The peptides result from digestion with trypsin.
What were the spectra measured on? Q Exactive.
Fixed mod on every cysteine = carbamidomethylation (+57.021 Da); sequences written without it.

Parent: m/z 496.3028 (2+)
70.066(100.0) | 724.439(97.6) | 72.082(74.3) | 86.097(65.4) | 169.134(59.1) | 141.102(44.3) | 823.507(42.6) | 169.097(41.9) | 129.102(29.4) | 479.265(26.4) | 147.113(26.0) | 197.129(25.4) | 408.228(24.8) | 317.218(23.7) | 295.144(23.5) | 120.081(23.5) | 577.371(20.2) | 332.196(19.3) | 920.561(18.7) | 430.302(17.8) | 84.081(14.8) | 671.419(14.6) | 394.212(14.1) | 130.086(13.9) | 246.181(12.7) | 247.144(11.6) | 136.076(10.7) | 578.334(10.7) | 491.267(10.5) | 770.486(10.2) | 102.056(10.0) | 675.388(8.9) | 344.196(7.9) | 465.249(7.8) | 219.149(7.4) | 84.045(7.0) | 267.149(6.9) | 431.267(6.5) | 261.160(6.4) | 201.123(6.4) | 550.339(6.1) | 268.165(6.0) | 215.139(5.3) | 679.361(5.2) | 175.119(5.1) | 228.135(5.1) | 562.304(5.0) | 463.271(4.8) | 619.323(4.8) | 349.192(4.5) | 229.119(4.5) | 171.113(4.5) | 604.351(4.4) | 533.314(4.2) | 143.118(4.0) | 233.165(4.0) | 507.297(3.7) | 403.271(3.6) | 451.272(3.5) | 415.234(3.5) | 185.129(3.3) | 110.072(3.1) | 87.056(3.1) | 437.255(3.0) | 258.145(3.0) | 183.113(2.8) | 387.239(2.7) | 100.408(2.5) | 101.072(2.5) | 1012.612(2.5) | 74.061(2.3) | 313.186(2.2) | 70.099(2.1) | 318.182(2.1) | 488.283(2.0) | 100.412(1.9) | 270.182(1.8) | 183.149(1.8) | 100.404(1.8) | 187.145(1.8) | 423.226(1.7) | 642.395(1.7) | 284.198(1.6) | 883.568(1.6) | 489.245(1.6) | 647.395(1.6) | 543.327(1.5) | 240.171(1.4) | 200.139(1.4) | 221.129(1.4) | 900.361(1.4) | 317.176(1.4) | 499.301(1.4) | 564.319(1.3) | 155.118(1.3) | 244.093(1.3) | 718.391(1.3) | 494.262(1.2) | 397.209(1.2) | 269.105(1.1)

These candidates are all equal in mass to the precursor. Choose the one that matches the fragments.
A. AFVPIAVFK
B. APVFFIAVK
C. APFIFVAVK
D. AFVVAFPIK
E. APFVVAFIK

It is B, APVFFIAVK.

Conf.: 99%
What each peak is: imm. P = 70.066, imm. V = 72.082, imm. K-NH3 = 84.081, imm. L/I = 86.097, imm. F = 120.081, y1-H2O = 129.102, y1-NH3 = 130.086, a2 = 141.102, internal AV-CO = 143.118, y1 = 147.113, b2 = 169.097, internal PV-CO = 169.134, internal AV = 171.113, internal IA = 185.129, internal PV = 197.129, internal VF-CO = 219.149, internal FI-CO = 233.165, a3 = 240.171, y2 = 246.181, internal VF = 247.144, internal FI = 261.160, internal FF-CO = 267.149, b3 = 268.165, internal IAV = 284.198, internal FF = 295.144, y3 = 317.218, internal FIA = 332.196, internal PVF = 344.196, a4 = 387.239, internal VFF = 394.212, internal FFI = 408.228, b4 = 415.234, y4 = 430.302, internal FIAV = 431.267, internal FFIA = 479.265, internal PVFF = 491.267, internal VFFI = 507.297, b5 = 562.304, y5 = 577.371, internal PVFFI = 604.351, a6 = 647.395, b6 = 675.388, y6 = 724.439, y7 = 823.507, y8 = 920.561